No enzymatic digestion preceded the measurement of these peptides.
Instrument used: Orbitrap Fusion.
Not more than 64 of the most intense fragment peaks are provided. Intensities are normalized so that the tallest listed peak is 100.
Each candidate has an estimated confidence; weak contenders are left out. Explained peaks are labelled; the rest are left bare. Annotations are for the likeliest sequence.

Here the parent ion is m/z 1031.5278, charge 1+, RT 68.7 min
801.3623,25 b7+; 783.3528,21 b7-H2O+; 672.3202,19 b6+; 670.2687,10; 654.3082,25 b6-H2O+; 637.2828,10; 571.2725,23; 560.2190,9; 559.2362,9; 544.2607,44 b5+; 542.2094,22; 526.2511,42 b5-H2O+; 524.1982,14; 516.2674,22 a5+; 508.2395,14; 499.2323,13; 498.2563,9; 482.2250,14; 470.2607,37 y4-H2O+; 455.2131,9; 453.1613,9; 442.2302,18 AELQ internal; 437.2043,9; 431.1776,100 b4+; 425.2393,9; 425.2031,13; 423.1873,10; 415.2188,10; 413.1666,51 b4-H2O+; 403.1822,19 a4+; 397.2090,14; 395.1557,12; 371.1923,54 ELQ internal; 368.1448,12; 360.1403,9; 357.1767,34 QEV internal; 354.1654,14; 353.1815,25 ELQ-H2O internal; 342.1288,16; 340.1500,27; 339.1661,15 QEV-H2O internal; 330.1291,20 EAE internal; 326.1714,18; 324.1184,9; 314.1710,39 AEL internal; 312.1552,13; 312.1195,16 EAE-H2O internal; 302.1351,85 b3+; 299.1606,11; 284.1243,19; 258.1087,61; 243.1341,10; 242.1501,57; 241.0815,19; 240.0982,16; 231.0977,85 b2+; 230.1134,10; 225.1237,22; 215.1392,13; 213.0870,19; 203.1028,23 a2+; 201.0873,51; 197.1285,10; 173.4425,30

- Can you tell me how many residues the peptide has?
  The peptide is 9 residues long.

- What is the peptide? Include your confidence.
  TEAELQEVI
Reliability: confident, 99%

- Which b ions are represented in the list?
  b2, b3, b4, b5, b6 and b7.